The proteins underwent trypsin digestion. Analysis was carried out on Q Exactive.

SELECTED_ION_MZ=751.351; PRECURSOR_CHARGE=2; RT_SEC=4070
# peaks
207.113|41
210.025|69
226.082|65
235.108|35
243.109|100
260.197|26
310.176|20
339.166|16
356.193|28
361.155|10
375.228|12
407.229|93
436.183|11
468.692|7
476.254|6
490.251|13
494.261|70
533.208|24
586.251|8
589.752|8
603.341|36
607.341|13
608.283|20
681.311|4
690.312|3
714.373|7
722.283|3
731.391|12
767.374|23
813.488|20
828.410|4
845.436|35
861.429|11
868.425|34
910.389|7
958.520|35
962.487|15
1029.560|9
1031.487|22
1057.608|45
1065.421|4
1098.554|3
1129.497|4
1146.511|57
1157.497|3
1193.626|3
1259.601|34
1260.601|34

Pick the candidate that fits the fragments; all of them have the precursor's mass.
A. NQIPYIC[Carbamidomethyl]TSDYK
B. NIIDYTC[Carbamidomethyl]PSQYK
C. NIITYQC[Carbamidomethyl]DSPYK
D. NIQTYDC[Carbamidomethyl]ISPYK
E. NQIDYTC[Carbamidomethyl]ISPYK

E: NQIDYTC[Carbamidomethyl]ISPYK. Matched b and y ion counts: 5 for A, 1 for B, 3 for C, 7 for D and 11 for E.

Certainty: 99%
Annotated peaks:
310.176,y2
407.229,y3
494.261,y4
607.341,y5
767.374,y6
868.425,y7
1031.487,y8
1146.511,y9
1259.601,y10
243.109,b2
356.193,b3
476.254,y4-H2O
1129.497,y9-NH3
226.082,b2-NH3
339.166,b3-NH3
361.155,int C[Carbamidomethyl]IS
1260.601,y10 iso1